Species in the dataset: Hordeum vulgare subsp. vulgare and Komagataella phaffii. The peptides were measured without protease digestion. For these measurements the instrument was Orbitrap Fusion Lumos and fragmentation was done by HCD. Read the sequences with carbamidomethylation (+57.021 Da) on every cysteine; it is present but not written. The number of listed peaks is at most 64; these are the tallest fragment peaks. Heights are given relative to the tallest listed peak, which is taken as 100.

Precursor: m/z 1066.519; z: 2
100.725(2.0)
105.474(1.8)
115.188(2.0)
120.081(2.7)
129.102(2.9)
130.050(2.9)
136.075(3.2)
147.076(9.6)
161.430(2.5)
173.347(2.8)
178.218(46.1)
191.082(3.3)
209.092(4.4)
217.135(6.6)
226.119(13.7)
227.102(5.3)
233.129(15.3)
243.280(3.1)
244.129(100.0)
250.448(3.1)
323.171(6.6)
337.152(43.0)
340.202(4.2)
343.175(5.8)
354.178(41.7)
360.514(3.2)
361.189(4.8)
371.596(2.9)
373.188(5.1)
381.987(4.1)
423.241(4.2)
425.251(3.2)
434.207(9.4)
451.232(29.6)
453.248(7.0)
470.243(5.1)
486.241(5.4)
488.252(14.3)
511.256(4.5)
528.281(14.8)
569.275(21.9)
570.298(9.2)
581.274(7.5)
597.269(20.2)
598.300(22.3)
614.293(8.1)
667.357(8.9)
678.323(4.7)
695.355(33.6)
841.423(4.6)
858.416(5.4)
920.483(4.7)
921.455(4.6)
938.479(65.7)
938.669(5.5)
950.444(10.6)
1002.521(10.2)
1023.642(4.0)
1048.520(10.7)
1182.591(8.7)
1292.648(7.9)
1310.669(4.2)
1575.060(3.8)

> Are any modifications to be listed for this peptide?
Yes, the following: cyclisation to pyroglutamate on the N-terminus.

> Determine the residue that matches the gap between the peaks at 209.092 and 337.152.
The spacing comes out at 128.060. That corresponds to glutamine (Q), residue mass 128.059.

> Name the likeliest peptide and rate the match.
[Gln->pyro-Glu]-QPQPYPQQPFPPQQPFPQ
Est. probability: 99%

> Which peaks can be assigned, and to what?
| m/z | ion |
|---|---|
| 244.129 | y2 |
| 938.479 | y8 |
| 337.152 | b3 |
| 354.178 | internal PQQ |
| 695.355 | internal PQQPFP |
| 451.232 | internal PQQP |
| 598.300 | internal PQQPF |
| 569.275 | a5 |
| 597.269 | b5 |
| 488.252 | y4 |
| 226.119 | y2-H2O |
| 950.444 | b8 |
| 147.076 | y1 |
| 434.207 | b4 |
| 1182.591 | y10 |
| 614.293 | internal PYPQQ |
| 323.171 | internal PQP |
| 227.102 | y2-NH3 |
| 470.243 | y4-H2O |
| 373.188 | y3-H2O |
| 921.455 | y8-NH3 |
| 841.423 | y7 |
| 209.092 | b2 |
| 1310.669 | y11 |
| 191.082 | b2-H2O |
| 136.075 | immonium Y |
| 130.050 | y1-NH3 |
| 120.081 | immonium F |

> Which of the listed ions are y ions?
y1, y2, y4, y7, y8, y10 and y11.

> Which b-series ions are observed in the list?
b2, b3, b4, b5 and b8.

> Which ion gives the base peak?
Ion: y2. m/z: 244.129. Corresponds to the last 2 residues (PQ), charge 1+.